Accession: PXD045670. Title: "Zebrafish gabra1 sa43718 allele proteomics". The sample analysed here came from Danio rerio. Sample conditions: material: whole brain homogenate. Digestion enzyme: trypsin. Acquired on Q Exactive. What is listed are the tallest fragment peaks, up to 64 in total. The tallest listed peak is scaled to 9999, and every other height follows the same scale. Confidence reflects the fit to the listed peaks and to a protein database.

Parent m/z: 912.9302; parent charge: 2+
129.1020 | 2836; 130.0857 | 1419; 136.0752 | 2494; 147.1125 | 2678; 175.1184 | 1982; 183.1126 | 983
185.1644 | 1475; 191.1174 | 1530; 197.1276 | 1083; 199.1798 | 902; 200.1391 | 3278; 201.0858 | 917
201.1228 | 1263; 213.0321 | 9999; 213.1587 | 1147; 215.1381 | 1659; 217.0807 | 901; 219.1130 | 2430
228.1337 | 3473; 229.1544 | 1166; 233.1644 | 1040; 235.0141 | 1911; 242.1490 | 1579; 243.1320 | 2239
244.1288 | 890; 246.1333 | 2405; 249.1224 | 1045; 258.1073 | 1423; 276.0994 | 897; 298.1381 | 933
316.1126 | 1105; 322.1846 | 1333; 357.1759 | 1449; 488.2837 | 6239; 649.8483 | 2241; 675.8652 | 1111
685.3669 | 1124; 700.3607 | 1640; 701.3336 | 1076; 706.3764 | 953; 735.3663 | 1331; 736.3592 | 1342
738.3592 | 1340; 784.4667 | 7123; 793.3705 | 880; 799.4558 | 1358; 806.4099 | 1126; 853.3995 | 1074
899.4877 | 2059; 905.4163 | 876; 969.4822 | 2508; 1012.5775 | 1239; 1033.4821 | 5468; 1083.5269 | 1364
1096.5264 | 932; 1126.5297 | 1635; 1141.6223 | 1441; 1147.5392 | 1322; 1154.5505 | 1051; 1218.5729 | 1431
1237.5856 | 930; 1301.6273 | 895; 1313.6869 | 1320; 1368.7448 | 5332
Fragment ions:
ion	m/z
y1-H2O	129.1020
y1-NH3	130.0857
y1	147.1125
a2	191.1174
b2	219.1130
y2-NH3	229.1544
y6	706.3764
y9-CH4SO	969.4822
y9	1033.4821
y10-CH4SO	1083.5269
y10	1147.5392
y11	1218.5729
Proposed peptide: AFIQM(+15.99)ANPDDAEM(+15.99)LVK, probability 0.90
Calculated monoisotopic mass: 1823.8434 Da | Precursor mass error: +1.4 ppm | Protein's organism: Danio rerio